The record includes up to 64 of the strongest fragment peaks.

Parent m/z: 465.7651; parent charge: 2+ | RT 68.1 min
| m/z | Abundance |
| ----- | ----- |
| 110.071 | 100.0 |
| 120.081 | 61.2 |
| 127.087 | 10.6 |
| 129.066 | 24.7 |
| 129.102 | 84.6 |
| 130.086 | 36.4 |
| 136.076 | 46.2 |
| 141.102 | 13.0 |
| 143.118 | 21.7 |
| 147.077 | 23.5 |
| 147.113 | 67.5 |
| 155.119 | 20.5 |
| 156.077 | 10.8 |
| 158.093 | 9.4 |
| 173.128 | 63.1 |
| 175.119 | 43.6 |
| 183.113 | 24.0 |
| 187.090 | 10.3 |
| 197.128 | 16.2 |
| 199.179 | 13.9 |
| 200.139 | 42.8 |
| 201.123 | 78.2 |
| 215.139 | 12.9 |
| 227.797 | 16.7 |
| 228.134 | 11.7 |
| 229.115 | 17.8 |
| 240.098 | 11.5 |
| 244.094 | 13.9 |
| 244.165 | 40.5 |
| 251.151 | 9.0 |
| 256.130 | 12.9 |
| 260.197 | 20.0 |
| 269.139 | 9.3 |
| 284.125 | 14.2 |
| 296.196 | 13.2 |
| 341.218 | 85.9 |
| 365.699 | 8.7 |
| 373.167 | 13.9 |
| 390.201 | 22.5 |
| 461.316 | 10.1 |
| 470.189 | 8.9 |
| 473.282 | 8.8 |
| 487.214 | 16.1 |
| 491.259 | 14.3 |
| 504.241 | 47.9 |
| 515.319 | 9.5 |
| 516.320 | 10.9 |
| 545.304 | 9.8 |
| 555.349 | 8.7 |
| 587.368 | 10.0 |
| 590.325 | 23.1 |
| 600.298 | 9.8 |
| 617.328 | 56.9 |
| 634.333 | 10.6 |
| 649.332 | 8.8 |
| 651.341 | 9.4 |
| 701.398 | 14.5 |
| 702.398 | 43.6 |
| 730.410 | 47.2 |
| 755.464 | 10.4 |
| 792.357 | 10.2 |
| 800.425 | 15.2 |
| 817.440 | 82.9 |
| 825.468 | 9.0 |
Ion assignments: 147.11 is y(1) +K, 390.20 is y(3) +NE, 504.24 is y(4) +N, 617.33 is y(5) +L, 730.41 is y(6) +L, 817.44 is y(7) +S, 201.12 is b(2) +IS, 129.10 is y(1)-H2O, 130.09 is y(1)-NH3, 373.17 is y(3)-NH3, 487.21 is y(4)-NH3, 600.30 is y(5)-NH3, 800.43 is y(7)-NH3, 183.11 is b(2)-H2O, 296.20 is b(3)-H2O, 173.13 is a(2), 341.22 is internal LLN
Peptide candidates:
#1 ISLLNNEK (near certain, 99%)
Formula: C40H71N11O14 | Monoisotopic mass: 929.5182 Da | Precursor mass error: -2.7 ppm | Cleavages seen: 6 of 7 | Organism: Mus musculus

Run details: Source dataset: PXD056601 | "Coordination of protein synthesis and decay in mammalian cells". Taxon: Mus musculus. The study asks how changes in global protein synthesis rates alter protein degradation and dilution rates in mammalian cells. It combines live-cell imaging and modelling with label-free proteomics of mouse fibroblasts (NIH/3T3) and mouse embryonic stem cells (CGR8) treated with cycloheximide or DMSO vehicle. Proteolytic enzyme: trypsin. Instrument: Orbitrap Exploris 480 (fragmentation by HCD).